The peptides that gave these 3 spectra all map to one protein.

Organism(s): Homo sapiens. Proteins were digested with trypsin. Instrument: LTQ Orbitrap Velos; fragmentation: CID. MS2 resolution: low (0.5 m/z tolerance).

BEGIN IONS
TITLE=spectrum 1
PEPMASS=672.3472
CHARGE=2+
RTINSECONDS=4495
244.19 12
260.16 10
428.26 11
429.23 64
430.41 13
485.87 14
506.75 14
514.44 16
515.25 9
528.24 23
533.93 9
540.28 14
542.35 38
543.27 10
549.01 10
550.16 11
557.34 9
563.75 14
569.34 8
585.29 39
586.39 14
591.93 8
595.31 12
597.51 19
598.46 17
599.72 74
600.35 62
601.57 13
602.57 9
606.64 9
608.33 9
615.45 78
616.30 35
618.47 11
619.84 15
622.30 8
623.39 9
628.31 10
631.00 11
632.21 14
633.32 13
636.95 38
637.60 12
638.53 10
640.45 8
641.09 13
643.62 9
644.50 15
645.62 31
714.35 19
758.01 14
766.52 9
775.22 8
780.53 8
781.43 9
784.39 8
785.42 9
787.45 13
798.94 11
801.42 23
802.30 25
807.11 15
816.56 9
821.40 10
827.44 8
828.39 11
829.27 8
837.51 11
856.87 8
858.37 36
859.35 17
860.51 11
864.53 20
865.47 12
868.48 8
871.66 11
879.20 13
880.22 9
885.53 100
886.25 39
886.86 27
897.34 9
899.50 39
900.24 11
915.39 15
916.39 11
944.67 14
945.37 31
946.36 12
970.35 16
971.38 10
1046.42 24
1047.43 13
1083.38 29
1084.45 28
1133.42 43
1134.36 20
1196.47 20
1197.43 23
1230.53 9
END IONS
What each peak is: 429.23 -> y3, 528.24 -> y4, 585.29 -> y5, 714.35 -> y6, 801.42 -> y7, 858.37 -> y8, 945.37 -> y9, 1046.42 -> y10, 1133.42 -> y11, 1230.53 -> y12, 915.39 -> b10, 897.34 -> b10-H2O, 430.41 -> y3 M+1, 586.39 -> y5 M+1, 859.35 -> y8 M+1, 916.39 -> b10 M+1, 946.36 -> y9 M+1, 1047.43 -> y10 M+1, 1134.36 -> y11 M+1
Proposed peptide: LPSTSGSEGVPFR(+10.01)
Chance of being right: 99%

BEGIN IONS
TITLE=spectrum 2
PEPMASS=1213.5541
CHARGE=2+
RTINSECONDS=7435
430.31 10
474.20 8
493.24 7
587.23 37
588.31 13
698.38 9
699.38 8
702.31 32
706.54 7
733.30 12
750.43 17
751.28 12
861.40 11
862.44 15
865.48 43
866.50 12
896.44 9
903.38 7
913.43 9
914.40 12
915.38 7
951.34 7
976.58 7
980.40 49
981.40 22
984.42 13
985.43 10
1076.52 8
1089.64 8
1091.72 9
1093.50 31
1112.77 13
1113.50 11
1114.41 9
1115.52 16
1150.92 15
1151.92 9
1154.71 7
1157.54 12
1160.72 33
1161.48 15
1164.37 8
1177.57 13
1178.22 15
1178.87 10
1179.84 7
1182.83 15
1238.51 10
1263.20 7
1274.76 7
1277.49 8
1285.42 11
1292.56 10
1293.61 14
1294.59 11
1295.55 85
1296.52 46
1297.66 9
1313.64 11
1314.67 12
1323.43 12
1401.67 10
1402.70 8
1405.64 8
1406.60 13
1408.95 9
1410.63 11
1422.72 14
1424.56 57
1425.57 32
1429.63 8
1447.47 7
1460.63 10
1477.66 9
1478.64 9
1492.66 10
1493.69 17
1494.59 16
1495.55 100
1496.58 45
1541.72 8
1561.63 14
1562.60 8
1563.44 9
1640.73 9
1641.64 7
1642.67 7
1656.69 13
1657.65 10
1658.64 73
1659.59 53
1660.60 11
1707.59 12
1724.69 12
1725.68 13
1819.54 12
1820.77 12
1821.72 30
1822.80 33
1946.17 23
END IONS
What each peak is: 430.31 -> y3, 702.31 -> y6, 865.48 -> y7, 980.40 -> y8, 1093.50 -> y9, 1295.55 -> y11, 1424.56 -> y12, 1495.55 -> y13, 1658.64 -> y14, 1821.72 -> y15, 1561.63 -> b13, 1724.69 -> b14, 1277.49 -> y11-H2O, 1406.60 -> y12-H2O, 1477.66 -> y13-H2O, 1640.73 -> y14-H2O, 1089.64 -> y18-H2O²⁺, 474.20 -> b4-H2O, 587.23 -> b5-H2O, 913.43 -> b7-H2O, 914.40 -> b7-NH3, 984.42 -> b8-H2O, 1113.50 -> b9-H2O, 1429.63 -> b12-NH3, 1707.59 -> b14-NH3, 903.38 -> a7, 866.50 -> y7 M+1, 915.38 -> b7-NH3 M+1, 981.40 -> y8 M+1, 1296.52 -> y11 M+1, 1425.57 -> y12 M+1, 1496.58 -> y13 M+1, 1562.60 -> b13 M+1, 1659.59 -> y14 M+1, 1725.68 -> b14 M+1, 1822.80 -> y15 M+1
Proposed peptide: ETFNLYYAESDLDYGTNFQK(+8.01)
Chance of being right: 99%

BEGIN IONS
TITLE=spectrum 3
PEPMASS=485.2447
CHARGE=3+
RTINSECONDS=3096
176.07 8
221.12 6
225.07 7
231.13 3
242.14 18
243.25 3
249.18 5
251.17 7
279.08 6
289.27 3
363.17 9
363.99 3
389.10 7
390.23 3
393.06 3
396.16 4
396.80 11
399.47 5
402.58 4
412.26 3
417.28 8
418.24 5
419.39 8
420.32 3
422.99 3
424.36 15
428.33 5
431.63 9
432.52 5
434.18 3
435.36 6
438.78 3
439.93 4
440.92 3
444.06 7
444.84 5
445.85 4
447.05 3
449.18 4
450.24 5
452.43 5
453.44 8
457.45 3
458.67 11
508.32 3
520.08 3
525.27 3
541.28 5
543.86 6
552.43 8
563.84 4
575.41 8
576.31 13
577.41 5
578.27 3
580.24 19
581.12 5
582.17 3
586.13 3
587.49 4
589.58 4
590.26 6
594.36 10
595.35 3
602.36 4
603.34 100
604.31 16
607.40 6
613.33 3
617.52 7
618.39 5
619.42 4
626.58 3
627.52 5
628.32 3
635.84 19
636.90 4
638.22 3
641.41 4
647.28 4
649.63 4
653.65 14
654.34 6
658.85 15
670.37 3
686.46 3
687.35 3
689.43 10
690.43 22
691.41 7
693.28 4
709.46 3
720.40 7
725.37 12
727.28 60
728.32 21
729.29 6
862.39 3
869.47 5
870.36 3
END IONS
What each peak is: 541.28 -> y4, 725.37 -> y6, 862.39 -> y7, 431.63 -> y7²⁺, 603.34 -> y10²⁺, 653.65 -> y11²⁺, 249.18 -> b2, 594.36 -> y10-H2O²⁺, 363.17 -> y6²⁺ or y3-H2O
Proposed peptide: FTTEIHPSC(+57.02)VTR(+6.02)
Chance of being right: 99%

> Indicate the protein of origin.
Ephrin type-A receptor 2 (EPHA2, P29317).

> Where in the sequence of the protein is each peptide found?
ETFNLYYAESDLDYGTNFQK (117-136), FTTEIHPSCVTR (604-615), LPSTSGSEGVPFR (895-907).

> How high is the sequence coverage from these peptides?
45 of its 976 residues (5%).